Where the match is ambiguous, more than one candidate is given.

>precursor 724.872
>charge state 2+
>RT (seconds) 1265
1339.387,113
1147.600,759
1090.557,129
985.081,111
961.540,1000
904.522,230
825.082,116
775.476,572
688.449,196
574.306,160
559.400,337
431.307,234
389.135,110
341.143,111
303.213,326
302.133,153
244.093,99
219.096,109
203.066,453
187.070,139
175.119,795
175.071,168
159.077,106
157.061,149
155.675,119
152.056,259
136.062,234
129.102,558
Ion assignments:
ion	m/z
y1	175.119
y2	303.213
y3	431.307
y4	559.400
y5	688.449
y6	775.476
y7	904.522
y8	961.540
y10	1147.600
y10++	574.306
b2	203.066
b3	302.133
b4-H2O	341.143
a2	175.071
GE-CO internal	159.077
GE internal	187.070
GEG internal	244.093
Plausible peptides:
- SDVGEGESEKKKR | very strong, 99%
Modifications: none
Formula: C58H101N19O24
Monoisotopic mass: 1447.7267 Da
Matched intensity: 74%
Bonds covered: 10 of 12
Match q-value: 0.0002
Residues the ladder does not order: S1-D2, G4-E5

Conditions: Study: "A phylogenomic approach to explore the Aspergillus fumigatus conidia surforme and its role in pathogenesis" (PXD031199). Protein cleavage by trypsin. Data were collected on Q Exactive HF.